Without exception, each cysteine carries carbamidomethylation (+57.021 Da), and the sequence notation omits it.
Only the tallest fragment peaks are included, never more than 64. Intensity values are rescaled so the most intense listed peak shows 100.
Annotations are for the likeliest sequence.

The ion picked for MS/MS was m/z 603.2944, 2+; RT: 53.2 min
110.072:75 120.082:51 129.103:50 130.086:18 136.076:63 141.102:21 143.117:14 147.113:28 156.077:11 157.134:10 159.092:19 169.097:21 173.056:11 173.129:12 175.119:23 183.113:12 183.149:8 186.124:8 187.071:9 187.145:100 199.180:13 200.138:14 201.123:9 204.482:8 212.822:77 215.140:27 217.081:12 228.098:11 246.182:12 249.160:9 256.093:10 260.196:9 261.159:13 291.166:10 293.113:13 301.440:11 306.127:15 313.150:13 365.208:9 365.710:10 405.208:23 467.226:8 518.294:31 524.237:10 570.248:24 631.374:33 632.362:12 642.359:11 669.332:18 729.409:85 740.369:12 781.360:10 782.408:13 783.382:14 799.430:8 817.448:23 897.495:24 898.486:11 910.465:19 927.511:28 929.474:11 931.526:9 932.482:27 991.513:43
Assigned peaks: 129.103: y(1)-H2O | 130.086: y(1)-NH3 | 147.113: y(1) | 159.092: imm W | 173.056: b(2) | 256.093: b(3)-H2O | 291.166: y(3) | 405.208: y(4) | 518.294: y(5) | 631.374: y(6) | 799.430: y(7)-H2O | 817.448: y(7) | 932.482: y(8)
Peptide: DGTDWILNGSK (very strong)
Calculated mass: 1204.5724 Da | Share of listed intensity explained: 21% | Backbone bonds with an ion: 8 of 10 | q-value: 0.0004 | Observed mass: 1204.574 Da

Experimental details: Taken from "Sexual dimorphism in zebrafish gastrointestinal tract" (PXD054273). The sample was sourced from Danio rerio. Digestion enzyme: trypsin. These are HCD spectra acquired on Q Exactive HF.